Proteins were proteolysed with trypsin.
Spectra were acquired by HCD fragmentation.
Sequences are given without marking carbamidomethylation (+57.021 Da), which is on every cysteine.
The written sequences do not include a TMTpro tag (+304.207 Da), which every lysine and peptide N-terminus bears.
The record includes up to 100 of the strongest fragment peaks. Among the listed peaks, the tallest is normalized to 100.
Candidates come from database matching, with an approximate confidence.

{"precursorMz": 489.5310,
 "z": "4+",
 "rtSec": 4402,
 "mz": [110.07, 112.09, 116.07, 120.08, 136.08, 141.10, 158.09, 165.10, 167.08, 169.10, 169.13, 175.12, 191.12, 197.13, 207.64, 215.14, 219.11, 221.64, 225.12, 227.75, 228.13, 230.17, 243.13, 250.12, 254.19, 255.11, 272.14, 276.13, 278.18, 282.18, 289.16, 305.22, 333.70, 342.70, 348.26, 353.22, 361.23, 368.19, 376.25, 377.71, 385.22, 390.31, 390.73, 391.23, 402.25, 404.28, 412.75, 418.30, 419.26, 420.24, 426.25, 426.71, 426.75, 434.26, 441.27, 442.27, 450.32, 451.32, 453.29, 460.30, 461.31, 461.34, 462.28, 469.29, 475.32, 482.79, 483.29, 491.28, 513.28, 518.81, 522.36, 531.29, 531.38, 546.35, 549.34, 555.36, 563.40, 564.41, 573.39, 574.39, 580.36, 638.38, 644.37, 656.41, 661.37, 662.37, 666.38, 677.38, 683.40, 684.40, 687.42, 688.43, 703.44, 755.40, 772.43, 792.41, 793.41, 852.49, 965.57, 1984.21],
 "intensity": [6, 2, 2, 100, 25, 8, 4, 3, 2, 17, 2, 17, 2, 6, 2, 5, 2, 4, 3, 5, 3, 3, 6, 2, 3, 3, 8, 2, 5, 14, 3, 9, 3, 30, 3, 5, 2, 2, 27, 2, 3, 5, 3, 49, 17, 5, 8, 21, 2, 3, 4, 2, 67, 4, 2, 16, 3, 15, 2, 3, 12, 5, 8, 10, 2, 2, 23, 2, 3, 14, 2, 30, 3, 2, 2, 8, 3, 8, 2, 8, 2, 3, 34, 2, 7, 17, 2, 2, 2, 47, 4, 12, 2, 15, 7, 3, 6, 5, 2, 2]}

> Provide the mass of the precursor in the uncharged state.
1954.095 Da, where the mass equals 4 times (m/z − 1.00728).

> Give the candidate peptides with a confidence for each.
HLEPALAFQLELNR
Confidence: very high, 99%

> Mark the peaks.
imm(H) = 110.07, imm(R-17) = 112.09, imm(F) = 120.08, internal-PA-28 = 141.10, y1-17 = 158.09, internal-PA = 169.10, y1 = 175.12, internal-AF-28 = 191.12, internal-LE-28 = 215.14, internal-AF = 219.11, b1^2+ = 221.64, internal-LE-18 = 225.12, internal-LN = 228.13, internal-LE = 243.13, y2-17 = 272.14, internal-FQ = 276.13, b2^2+ = 278.18, internal-PAL = 282.18, y2 = 289.16, whole tag = 305.22, b3-18^2+ = 333.70, b3^2+ = 342.70, internal-PALA = 353.22, y6-18^2+ = 377.71, y3-17 = 385.22, b4^2+ = 391.23, y3 = 402.25, b5^2+ = 426.75, b1 = 442.27, b6^2+ = 483.29, y4-18 = 513.28, b7^2+ = 518.81, y4 = 531.29, b2 = 555.36, y5 = 644.37, a3 = 656.41, b3 = 684.40, y6-17 = 755.40, y6 = 772.43, b5 = 852.49, b6 = 965.57

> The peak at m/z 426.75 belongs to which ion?
m/z 426.75 is b5^2+: the first 5 residues (HLEPA), charge 2+.